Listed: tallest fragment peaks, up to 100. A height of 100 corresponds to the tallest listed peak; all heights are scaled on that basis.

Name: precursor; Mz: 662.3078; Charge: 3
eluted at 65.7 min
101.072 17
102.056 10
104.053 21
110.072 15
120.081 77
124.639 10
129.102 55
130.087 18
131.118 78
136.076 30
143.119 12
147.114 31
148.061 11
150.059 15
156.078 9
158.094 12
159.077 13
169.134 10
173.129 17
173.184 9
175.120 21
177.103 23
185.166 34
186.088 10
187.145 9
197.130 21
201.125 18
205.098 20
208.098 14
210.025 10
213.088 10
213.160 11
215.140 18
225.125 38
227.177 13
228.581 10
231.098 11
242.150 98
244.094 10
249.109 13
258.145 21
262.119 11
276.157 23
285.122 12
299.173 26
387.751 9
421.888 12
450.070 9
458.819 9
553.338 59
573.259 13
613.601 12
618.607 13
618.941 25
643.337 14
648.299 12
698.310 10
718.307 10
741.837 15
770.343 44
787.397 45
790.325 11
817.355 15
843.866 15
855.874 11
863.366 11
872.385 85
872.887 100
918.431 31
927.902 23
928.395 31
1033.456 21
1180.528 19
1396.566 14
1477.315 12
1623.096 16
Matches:
1. IQGFGSTNFDMPREEEK: 0.99
PTMs: none
Mass error: +1.0 ppm
Explained intensity: 56%
Bonds covered: 11 of 16
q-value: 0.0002
From protein: VHS domain-containing protein (AXG93_3005s1230, A0A176WLE0)
Position in protein: 146-162
Precursor neutral mass: 1983.902 Da
Marked peaks:
101.072,imm. Q
102.056,imm. E
104.053,imm. M
120.081,imm. F
129.102,y_1-H2O
130.087,y_1-NH3
147.114,y_1
158.094,int QG-CO
177.103,int GF-CO
186.088,int QG
205.098,int GF
225.125,b_2-NH3
242.150,b_2
258.145,y_2-H2O
262.119,int NF
276.157,y_2
299.173,b_3
573.259,b_6-NH3
698.310,y_11 2+
741.837,y_12 2+
770.343,y_13 2+
787.397,y_6
843.866,y_14 2+
863.366,y_15-H2O 2+
872.385,y_15 2+
872.887,y_15 2+ iso1
918.431,y_7
927.902,y_16-NH3 2+
1033.456,y_8
1180.528,y_9

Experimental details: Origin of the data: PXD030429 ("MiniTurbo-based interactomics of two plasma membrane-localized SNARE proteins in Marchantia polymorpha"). Sample origin: Marchantia polymorpha. The protease here was trypsin. Instrument and fragmentation method: Q Exactive, HCD.